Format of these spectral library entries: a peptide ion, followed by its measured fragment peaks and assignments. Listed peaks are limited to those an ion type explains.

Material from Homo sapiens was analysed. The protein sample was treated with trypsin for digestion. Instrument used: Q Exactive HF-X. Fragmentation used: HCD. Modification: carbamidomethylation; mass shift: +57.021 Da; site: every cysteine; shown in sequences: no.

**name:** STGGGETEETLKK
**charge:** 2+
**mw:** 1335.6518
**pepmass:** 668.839
129.103|46% = y1-H2O
147.114|40% = y1
161.093|73% = a2
189.089|83% = b2
228.099|19% = b3-H2O
275.211|36% = y2
301.114|22% = internal-GGGE
546.287|23% = y10++
574.798|92% = y11++
625.323|49% = y12++
659.834|26% = precursor-H2O++
747.427|27% = y6
848.477|55% = y7
1091.561|19% = y10
1148.582|100% = y11
Assignment confidence: 0.99